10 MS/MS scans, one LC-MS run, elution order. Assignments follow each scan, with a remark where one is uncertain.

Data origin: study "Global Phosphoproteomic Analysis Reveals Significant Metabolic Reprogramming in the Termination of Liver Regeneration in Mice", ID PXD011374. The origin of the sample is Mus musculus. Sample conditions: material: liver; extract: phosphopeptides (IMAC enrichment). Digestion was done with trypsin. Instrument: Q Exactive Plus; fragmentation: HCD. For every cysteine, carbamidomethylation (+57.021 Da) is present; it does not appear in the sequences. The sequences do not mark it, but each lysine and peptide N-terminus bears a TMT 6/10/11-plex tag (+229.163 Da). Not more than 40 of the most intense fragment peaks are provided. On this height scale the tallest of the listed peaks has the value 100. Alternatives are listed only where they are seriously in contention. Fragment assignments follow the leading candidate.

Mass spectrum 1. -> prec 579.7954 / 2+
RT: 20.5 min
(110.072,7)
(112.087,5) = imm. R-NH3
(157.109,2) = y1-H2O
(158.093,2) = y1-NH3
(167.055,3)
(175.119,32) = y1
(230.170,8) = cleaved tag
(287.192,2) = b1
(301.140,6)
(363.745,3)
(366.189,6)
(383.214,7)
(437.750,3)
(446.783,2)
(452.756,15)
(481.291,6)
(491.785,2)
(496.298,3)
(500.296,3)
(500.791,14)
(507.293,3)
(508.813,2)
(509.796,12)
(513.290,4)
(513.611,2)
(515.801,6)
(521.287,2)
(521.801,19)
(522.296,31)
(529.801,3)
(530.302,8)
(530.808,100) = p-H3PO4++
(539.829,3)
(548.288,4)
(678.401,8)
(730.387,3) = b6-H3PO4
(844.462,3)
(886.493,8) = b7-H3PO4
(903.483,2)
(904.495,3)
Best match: GLSSSS[+79.9663]RR
Estimated probability: 0.30
Other candidates: GLSSS[+79.9663]SRR, probability 0.20; GLSS[+79.9663]SSRR, probability 0.20; GLS[+79.9663]SSSRR, probability 0.15
Too few site-determining ions to place the modification firmly.

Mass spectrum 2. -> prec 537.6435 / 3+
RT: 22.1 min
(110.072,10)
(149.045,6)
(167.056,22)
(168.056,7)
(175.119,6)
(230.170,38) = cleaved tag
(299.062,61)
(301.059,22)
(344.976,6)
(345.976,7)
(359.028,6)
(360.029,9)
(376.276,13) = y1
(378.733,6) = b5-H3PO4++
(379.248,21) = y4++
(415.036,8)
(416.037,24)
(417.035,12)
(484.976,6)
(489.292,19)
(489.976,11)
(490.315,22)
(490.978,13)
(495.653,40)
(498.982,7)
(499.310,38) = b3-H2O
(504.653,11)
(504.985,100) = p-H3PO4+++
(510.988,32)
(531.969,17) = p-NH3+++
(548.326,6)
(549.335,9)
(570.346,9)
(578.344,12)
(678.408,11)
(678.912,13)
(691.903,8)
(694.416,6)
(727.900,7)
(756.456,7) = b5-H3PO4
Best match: VTSRT[+79.9663]PQRK
Estimated probability: 0.55
Other candidates: VTS[+79.9663]RTPQRK, probability 0.25; VT[+79.9663]SRTPQRK, probability 0.10
Too few site-determining ions to place the modification firmly.

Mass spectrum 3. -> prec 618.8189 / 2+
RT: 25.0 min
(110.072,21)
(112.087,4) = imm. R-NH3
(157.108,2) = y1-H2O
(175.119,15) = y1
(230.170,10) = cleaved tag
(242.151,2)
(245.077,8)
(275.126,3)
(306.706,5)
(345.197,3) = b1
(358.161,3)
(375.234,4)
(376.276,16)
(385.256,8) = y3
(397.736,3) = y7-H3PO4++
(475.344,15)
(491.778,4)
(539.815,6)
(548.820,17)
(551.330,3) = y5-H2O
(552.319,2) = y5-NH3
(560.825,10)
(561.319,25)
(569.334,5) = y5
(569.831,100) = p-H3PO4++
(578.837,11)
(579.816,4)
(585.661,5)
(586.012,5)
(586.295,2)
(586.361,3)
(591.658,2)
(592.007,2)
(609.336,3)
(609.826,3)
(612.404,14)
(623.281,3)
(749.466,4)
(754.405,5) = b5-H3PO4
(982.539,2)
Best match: DRS[+79.9663]PSPLR
Estimated probability: 0.90
Other candidates: DRSPS[+79.9663]PLR, probability 0.10
Too few site-determining ions to place the modification firmly.
Modified residues: phosphorylation on S3
Residues the ladder does not order: R2-S3, P4-S5, P6-L7

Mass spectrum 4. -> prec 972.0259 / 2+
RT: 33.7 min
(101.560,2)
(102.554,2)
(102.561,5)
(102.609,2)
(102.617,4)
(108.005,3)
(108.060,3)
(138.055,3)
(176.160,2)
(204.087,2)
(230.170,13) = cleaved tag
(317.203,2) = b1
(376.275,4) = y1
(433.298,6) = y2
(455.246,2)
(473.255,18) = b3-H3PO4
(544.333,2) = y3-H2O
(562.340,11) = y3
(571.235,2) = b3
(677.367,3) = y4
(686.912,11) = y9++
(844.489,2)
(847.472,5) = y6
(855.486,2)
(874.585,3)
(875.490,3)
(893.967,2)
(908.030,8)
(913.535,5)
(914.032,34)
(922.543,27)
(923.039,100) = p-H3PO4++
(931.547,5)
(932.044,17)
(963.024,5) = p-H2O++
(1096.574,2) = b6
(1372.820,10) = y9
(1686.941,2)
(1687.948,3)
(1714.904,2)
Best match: SSS[+79.9663]PAKAVDEGK
Estimated probability: 0.90
Other candidates: SS[+79.9663]SPAKAVDEGK, probability 0.10
Too few site-determining ions to place the modification firmly.
Modified residues: phosphorylation on S3
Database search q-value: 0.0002
Residues the ladder does not order: S2-S3, P4-K6, A7-V8

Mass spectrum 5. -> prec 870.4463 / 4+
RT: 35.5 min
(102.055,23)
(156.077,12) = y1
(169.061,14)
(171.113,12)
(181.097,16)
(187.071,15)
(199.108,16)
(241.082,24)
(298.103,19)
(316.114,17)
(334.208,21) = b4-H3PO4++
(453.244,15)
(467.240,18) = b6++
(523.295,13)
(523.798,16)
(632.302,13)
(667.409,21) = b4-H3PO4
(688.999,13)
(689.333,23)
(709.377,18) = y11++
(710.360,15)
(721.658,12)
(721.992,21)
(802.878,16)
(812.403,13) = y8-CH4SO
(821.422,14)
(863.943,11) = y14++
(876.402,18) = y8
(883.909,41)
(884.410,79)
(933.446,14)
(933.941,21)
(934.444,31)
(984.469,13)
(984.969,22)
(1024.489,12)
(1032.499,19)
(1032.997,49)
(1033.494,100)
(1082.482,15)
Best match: RPTT[+79.9663]PAPTPTTPPQPPDPSKPPPGPM[+15.9949]QH
Estimated probability: 0.55
Other candidates: RPT[+79.9663]TPAPTPTTPPQPPDPSKPPPGPM[+15.9949]QH, probability 0.05
Too few site-determining ions to place the modification firmly.

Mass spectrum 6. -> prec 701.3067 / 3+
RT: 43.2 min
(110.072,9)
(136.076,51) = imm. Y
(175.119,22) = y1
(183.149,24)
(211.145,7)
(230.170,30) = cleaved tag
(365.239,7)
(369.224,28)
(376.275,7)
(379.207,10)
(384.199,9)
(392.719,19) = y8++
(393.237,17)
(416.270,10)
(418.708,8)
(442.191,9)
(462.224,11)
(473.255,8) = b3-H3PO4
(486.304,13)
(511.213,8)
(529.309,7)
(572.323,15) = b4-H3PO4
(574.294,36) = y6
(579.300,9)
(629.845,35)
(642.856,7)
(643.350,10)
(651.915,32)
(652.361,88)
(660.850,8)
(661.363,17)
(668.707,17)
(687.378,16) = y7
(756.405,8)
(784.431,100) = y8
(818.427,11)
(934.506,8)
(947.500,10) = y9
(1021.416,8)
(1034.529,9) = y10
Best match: SS[+79.9663]SVGS[+79.9663]SSSYPISSAGPR
Estimated probability: 0.15
Other candidates: SSS[+79.9663]VGS[+79.9663]SSSYPISSAGPR, probability 0.15; S[+79.9663]SSVGS[+79.9663]SSSYPISSAGPR, probability 0.15; SS[+79.9663]SVGSS[+79.9663]SSYPISSAGPR, probability 0.10
Too few site-determining ions to place the modification firmly.

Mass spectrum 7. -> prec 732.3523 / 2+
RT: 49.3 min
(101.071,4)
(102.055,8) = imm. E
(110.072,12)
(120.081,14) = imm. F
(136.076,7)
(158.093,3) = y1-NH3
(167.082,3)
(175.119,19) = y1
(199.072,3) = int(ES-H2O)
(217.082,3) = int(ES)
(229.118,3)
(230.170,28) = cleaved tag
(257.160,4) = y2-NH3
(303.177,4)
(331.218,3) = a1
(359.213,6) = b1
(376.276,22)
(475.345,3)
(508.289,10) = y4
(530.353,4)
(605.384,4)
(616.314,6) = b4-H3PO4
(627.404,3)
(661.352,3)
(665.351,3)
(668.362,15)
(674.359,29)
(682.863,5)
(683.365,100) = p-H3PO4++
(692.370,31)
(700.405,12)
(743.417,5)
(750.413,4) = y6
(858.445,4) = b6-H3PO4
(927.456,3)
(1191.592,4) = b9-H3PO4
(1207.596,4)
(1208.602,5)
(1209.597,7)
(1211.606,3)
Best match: ETSS[+79.9663]LESFVR
Estimated probability: 0.45
Other candidates: ETS[+79.9663]SLESFVR, probability 0.35; ET[+79.9663]SSLESFVR, probability 0.10
Too few site-determining ions to place the modification firmly.

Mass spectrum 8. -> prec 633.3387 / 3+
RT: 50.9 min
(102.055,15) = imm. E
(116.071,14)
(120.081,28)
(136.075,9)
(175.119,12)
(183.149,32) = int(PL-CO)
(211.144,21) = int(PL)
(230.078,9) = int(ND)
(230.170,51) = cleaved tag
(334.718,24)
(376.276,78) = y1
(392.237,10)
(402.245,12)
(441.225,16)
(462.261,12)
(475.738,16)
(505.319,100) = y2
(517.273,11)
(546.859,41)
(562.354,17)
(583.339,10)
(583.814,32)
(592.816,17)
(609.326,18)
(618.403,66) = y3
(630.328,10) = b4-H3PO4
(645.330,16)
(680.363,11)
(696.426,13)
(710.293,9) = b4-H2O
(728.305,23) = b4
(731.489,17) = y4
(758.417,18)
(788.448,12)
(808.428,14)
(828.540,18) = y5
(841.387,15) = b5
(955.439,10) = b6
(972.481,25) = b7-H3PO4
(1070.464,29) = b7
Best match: ST[+79.9663]TELNDPLIEK
Estimated probability: 0.50
Other candidates: S[+79.9663]TTELNDPLIEK, probability 0.40; STT[+79.9663]ELNDPLIEK, probability 0.10
Too few site-determining ions to place the modification firmly.

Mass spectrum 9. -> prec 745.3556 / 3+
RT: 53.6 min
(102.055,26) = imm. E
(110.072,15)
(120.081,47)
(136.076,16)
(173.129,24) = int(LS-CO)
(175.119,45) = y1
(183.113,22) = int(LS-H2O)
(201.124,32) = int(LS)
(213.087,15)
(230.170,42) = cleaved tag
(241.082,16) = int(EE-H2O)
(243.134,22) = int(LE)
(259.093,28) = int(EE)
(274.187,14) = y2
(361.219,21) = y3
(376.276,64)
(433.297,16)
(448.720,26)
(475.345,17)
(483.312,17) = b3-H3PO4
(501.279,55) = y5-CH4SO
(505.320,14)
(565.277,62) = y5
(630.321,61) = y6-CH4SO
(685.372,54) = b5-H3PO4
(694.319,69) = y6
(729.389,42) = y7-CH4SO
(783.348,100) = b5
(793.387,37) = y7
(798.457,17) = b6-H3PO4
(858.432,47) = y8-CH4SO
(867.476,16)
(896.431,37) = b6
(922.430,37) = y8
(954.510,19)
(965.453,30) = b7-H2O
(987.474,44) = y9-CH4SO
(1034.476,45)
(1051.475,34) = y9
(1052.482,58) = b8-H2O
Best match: AS[+79.9663]LSDLSSLEEVEGM[+15.9949]SVR
Estimated probability: 0.75
Other candidates: ASLS[+79.9663]DLSSLEEVEGM[+15.9949]SVR, probability 0.20
Too few site-determining ions to place the modification firmly.

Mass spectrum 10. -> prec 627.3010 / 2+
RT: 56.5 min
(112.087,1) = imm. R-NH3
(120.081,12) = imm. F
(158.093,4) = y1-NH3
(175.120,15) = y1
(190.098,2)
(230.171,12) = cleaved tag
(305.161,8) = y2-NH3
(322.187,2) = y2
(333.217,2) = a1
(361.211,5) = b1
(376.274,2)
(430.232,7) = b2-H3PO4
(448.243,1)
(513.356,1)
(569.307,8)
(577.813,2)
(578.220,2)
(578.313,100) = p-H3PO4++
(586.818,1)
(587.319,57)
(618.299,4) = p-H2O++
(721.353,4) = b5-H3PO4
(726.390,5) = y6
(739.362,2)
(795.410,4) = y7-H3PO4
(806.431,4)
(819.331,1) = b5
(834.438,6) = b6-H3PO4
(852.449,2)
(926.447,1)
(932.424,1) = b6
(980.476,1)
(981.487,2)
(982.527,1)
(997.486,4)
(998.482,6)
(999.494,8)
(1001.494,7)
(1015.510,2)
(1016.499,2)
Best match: MS[+79.9663]FSGIFR
Estimated probability: 0.70
Other candidates: MSFS[+79.9663]GIFR, probability 0.25
Too few site-determining ions to place the modification firmly.